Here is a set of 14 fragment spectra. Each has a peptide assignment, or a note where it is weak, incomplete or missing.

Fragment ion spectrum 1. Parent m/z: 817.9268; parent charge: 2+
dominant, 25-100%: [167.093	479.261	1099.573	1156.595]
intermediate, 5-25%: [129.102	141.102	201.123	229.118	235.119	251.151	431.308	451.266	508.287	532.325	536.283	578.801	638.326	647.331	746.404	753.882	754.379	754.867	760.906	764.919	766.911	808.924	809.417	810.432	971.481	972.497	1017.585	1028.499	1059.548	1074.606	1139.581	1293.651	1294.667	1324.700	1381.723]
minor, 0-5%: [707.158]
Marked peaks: 129.102: y1-H2O; 201.123: a2; 229.118: b2; 235.119: internal HP; 251.151: internal LH; 431.308: y3; 451.266: a4; 479.261: b4; 578.801: y9 2+; 638.326: y10-H2O 2+; 647.331: y10 2+; 808.924: precursor-H2O 2+; 809.417: precursor-NH3 2+; 1059.548: y8; 1156.595: y9; 1293.651: y10
Peptide call: DLLHPSPEEE(+57.02)KRK
ID confidence: 30%
Next best: DLLHPSPEE(+57.02)EKRK [30%]; DLLHPSPE(+57.02)EEKRK [5%]
Too few site-determining ions to place the modification firmly.

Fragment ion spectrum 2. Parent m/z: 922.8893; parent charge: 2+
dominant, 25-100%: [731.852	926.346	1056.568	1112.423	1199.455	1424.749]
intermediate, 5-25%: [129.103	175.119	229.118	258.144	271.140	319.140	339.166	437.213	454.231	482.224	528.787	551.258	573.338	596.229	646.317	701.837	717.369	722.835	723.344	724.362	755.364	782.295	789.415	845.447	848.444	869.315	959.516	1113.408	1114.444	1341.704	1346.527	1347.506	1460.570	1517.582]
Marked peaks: 175.119: y1; 229.118: b2; 271.140: internal VGN; 319.140: internal GNF; 482.224: b5-NH3; 596.229: y4; 646.317: b6; 782.295: y5; 869.315: y6; 926.346: y7; 1112.423: y8; 1199.455: y9; 1346.527: y10; 1460.570: y11; 1517.582: y12
Peptide call: LDVGNFSWGSE(+57.02)C(+57.02)C(+57.02)TR
ID confidence: 90%
Mods: carbamidomethylation on E11, carbamidomethylation on C12 and carbamidomethylation on C13 | Elemental formula: C76H113N23O27S2 | Error: +1.2 ppm | Backbone bonds with an ion: 11 of 14 | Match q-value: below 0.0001 | Order taken from the database: L1-D2, C12-T14

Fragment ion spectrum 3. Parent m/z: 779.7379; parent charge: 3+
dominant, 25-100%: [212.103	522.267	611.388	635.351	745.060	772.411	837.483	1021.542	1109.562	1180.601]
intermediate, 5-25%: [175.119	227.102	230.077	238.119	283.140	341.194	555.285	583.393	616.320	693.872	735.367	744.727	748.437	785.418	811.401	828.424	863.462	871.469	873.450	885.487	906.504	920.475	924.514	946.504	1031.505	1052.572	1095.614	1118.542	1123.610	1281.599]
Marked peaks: 175.119: y1; 522.267: y4; 583.393: a5; 611.388: b5; 635.351: y5; 748.437: y6; 837.483: b7; 863.462: y7; 906.504: b8-H2O; 924.514: b8; 1052.572: b9; 1095.614: a10; 1123.610: b10
Peptide call: IRELVPESQAYM(+57.02)DLLAFER
ID confidence: 65%
Next best: IRELVPESQAYMD(+57.02)LLAFER [5%]
Too few site-determining ions to place the modification firmly.

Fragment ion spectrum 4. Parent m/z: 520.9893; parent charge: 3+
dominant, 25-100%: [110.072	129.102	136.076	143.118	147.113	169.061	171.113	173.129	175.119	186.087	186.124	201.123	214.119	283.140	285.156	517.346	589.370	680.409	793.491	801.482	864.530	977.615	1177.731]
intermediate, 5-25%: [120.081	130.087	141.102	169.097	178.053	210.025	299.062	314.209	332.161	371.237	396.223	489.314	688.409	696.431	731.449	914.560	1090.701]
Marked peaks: 129.102: y1-H2O; 130.087: y1-NH3; 136.076: immonium Y; 143.118: a2; 147.113: y1; 171.113: b2; 173.129: internal SL-CO; 186.087: internal AN; 186.124: internal KG; 201.123: internal SL; 214.119: internal NV; 285.156: b3; 314.209: internal SLL; 489.314: y8 2+; 517.346: y4; 589.370: y10 2+; 680.409: y5; 731.449: y13 2+; 793.491: y6; 864.530: y7; 977.615: y8; 1090.701: y9; 1177.731: y10
Peptide call: VANVSLLALYKGK(+57.02)K
ID confidence: 45%
Next best: VANVSLLALYK(+57.02)GKK [30%]
Too few site-determining ions to place the modification firmly.

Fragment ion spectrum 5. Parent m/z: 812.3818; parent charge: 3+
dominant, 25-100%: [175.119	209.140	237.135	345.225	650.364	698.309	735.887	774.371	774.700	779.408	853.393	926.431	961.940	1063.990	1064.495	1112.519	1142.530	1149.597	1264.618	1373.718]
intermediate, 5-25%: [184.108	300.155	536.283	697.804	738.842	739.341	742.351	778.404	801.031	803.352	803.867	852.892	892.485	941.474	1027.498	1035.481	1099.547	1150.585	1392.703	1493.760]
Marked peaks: 175.119: y1; 184.108: a2; 345.225: y3; 738.842: y12 2+; 739.341: y12 2+ iso1; 774.371: y20 3+; 774.700: y20 3+ iso1; 803.352: y13 2+; 852.892: y14 2+; 853.393: y14 2+ iso1; 926.431: y15 2+; 961.940: y16 2+; 1035.481: y17 2+; 1063.990: y18 2+; 1064.495: y18 2+ iso1; 1112.519: y19 2+
Peptide call: NPPGFAFVEFED(+57.02)PRDAEDAVR
ID confidence: 20%
Next best: NPPGFAFVEFE(+57.02)DPRDAEDAVR [15%]; NPPGFAFVEFEDPRD(+57.02)AEDAVR [15%]; NPPGFAFVEFEDPRDAED(+57.02)AVR [10%]
Too few site-determining ions to place the modification firmly.

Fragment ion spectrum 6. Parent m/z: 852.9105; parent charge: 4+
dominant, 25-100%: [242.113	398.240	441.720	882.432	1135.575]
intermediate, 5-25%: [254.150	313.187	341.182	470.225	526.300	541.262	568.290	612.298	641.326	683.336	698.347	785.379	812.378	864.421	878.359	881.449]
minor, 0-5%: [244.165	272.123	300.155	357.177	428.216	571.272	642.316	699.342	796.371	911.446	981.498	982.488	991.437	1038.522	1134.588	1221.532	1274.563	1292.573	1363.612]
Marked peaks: none
Peptide call: no reliable match

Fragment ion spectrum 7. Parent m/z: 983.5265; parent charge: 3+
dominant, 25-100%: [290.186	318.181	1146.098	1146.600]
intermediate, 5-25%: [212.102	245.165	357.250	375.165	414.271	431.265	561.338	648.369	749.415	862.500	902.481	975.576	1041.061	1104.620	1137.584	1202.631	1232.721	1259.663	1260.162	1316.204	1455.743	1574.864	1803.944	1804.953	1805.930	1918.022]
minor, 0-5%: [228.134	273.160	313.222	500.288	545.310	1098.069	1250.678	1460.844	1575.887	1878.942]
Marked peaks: 212.102: internal PN; 228.134: internal LN; 290.186: a2; 318.181: b2; 357.250: y3; 375.165: internal PNY; 414.271: y4; 431.265: b3; 545.310: b5; 561.338: y5; 648.369: y6; 749.415: y7; 862.500: y8; 902.481: y16 2+; 975.576: y9; 1104.620: y10; 1137.584: y20-NH3 2+; 1146.098: y20 2+; 1146.600: y20 2+ iso1; 1202.631: y21 2+; 1232.721: y11; 1259.663: b11; 1316.204: y24 2+; 1574.864: y14; 1803.944: y16; 1804.953: y16 iso1
Peptide call: (+57.02)-LFIGGLPNYLNDDQVKELLTSFGPLK
ID confidence: 40%

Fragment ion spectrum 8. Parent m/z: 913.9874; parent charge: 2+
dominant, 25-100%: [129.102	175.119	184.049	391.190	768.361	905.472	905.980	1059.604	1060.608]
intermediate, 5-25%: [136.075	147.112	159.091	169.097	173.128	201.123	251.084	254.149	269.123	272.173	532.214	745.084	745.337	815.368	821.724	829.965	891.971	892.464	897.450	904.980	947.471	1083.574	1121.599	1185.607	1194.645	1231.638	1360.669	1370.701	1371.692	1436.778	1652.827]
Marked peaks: none
Peptide call: no peptide assigned

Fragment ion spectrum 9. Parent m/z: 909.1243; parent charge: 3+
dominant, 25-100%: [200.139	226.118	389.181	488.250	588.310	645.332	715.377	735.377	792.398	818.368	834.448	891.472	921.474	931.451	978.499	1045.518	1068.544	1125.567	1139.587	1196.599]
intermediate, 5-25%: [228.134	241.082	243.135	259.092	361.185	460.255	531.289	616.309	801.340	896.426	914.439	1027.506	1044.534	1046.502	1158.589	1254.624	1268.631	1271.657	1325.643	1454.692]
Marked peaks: 200.139: a2; 226.118: internal PQ; 228.134: b2; 241.082: internal EE-H2O; 243.135: internal EL; 259.092: internal EE; 361.185: y2; 389.181: internal PQY; 460.255: y3; 488.250: internal PQYV; 588.310: y4; 616.309: b5; 645.332: y5; 715.377: b6; 792.398: y6; 891.472: y7; 978.499: y8; 1125.567: y9; 1158.589: b10; 1196.599: y10; 1254.624: b11-NH3; 1271.657: b11; 1325.643: y11; 1454.692: y12
Peptide call: NLPQYVSNELLEEAFSVFGQVE(+57.02)R
ID confidence: 60%
Next best: NLPQYVSNELLE(+57.02)EAFSVFGQVER [5%]
Too few site-determining ions to place the modification firmly.

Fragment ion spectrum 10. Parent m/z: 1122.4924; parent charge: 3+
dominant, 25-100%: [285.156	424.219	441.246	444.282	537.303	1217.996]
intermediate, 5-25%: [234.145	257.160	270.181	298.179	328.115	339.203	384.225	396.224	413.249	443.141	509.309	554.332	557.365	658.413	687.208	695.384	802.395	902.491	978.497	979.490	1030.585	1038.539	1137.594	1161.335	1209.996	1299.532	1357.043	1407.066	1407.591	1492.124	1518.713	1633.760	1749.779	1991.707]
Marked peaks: 234.145: y2; 257.160: a3; 270.181: y5-H2O 2+; 285.156: b3; 298.179: internal PLS; 328.115: internal PDD; 384.225: b4; 413.249: a5; 441.246: b5; 443.141: internal PDDD; 444.282: y4; 554.332: b6; 557.365: y5; 658.413: y6; 687.208: internal PDDDED; 902.491: y8; 1030.585: y9; 1217.996: y21 2+; 1299.532: y22 2+; 1357.043: y23 2+; 1518.713: y13; 1633.760: y14
Peptide call: (+57.02)-GGLVGLVDYPDDDEDDDEDEDKEDTLPLSK
ID confidence: 70%

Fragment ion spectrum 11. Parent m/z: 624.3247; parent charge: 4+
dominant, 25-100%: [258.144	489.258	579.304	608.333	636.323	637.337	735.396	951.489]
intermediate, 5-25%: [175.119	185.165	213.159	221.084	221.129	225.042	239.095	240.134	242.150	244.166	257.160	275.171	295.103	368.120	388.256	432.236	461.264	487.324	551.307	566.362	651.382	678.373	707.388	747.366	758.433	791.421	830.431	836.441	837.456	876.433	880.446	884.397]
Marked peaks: 185.165: internal IV-CO; 213.159: internal IV; 242.150: internal IQ; 244.166: y4 2+; 257.160: y2-H2O; 258.144: y2-NH3; 275.171: y2; 368.120: internal DDH; 388.256: y3; 461.264: a4; 487.324: y4; 489.258: b4; 608.333: a5; 636.323: b5; 735.396: b6; 836.441: b7; 880.446: y15 2+
Peptide call: (+57.02)-RGFAFVTFDDHDSVDKIVIQK
ID confidence: 35%

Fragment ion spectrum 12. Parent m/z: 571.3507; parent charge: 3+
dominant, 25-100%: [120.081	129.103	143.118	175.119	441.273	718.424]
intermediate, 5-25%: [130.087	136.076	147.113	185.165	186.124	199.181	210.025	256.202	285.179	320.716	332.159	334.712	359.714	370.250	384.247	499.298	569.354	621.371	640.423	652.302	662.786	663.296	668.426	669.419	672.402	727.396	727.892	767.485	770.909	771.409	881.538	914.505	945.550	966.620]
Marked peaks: 120.081: immonium F; 129.103: a1; 175.119: y1; 285.179: b4 2+; 332.159: internal PSF; 334.712: b5 2+; 359.714: y6 2+; 370.250: y3-NH3; 384.247: b6 2+; 441.273: b7 2+; 569.354: b4; 621.371: y5; 640.423: a5; 668.426: b5; 718.424: y6; 767.485: b6; 881.538: b7; 945.550: y8
Peptide call: (+57.02)-VRKQVVNIPSFIVR
ID confidence: 40%
Next best: VRK(+57.02)QVVNIPSFIVR [25%]
Too few site-determining ions to place the modification firmly.

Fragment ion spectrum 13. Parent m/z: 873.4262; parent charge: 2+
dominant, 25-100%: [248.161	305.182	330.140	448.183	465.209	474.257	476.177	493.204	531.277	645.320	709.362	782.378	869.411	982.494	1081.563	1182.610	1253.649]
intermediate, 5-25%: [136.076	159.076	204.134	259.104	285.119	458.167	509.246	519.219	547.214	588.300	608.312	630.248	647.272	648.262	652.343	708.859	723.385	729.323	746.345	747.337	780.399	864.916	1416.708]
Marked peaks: 136.076: immonium Y; 159.076: b2; 204.134: y1; 259.104: internal SGN; 305.182: y2; 330.140: b4; 465.209: a5; 476.177: b5-NH3; 493.204: b5; 531.277: y4; 547.214: b6-NH3; 645.320: y5; 647.272: b7-H2O; 648.262: b7-NH3; 708.859: y12 2+; 746.345: b8-H2O; 747.337: b8-NH3; 782.378: y6; 864.916: precursor-NH3 2+; 869.411: y7; 982.494: y8; 1081.563: y9; 1182.610: y10; 1253.649: y11; 1416.708: y12
Peptide call: ASGNYATVISHNPETK(+57.02)
ID confidence: 60%
Next best: ASGNYATVISHNPE(+57.02)TK [10%]
Too few site-determining ions to place the modification firmly.

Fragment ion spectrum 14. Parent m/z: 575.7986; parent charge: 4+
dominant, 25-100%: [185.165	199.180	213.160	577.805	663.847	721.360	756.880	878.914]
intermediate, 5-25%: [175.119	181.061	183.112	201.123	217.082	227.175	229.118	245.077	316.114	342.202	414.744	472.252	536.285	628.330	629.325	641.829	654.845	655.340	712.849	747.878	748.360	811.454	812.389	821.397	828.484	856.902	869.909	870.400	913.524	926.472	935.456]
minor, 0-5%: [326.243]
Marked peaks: 175.119: y1; 185.165: a2; 213.160: b2; 316.114: internal DEA; 326.243: b3; 342.202: internal ILD; 414.744: y7 2+; 472.252: y8 2+; 536.285: y9 2+; 577.805: y10-H2O 2+; 811.454: y7-NH3; 828.484: y7; 926.472: y8-NH3
Peptide call: LVILDEADAM(+57.02)TQDAQNALRR
ID confidence: 20%
Next best: LVILDEAD(+57.02)AMTQDAQNALRR [5%]
Too few site-determining ions to place the modification firmly.

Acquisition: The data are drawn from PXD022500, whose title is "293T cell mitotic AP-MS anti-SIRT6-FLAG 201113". organism=Homo sapiens. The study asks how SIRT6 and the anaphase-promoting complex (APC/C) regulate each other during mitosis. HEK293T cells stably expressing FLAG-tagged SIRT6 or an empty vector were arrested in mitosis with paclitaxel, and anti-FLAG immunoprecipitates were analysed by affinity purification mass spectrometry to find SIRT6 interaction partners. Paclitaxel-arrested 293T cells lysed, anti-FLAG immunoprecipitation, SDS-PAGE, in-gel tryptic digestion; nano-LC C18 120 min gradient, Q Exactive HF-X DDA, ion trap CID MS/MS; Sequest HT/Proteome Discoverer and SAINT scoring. Recorded for this sample: strain: HEK293T; material: cells; treatment: paclitaxel (mitotic arrest); time: mitosis; medium: DMEM with 10% fetal bovine serum; extract: anti-FLAG immunoprecipitation, in-gel digest. Enzyme: trypsin. The fragments were produced by HCD.